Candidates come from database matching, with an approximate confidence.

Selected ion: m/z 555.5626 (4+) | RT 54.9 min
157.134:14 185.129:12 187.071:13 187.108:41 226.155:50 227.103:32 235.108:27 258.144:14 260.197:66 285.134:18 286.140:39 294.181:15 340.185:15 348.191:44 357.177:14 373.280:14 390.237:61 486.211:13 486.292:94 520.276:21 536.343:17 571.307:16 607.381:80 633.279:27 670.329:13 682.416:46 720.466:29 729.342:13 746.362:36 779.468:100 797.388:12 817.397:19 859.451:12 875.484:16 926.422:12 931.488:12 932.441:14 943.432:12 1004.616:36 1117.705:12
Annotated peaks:
y2: 260.197
y4: 486.292
y6: 682.416
y7: 779.468
y7^2: 390.237
y9: 1004.616
y10: 1117.705
y15^2: 875.484
b2: 286.140
b3: 357.177
a2: 258.144
int. AL-CO: 157.134
int. AL: 185.129
int. DA: 187.071
int. PK: 226.155
int. PE: 227.103
int. FH: 285.134
int. PPV: 294.181
int. PEI: 340.185
int. SNFH: 486.211
int. PPVPE: 520.276
Call: [+57.0215]-LDALSNFHFIPKPPVPEIK
Probability correct: 55%
Close rivals: LD[+57.0215]ALSNFHFIPKPPVPEIK (confidence 20%); none of these (confidence 25%)
Observed mass: 2218.221 Da

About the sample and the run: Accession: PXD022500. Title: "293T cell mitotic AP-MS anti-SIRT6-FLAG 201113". The sample originates from Homo sapiens. Recorded for this sample: strain: HEK293T; material: cells; treatment: paclitaxel (mitotic arrest); time: mitosis; medium: DMEM with 10% fetal bovine serum; extract: anti-FLAG immunoprecipitation, in-gel digest. Proteolysis: trypsin. Instrument: Q Exactive HF; fragmentation: HCD.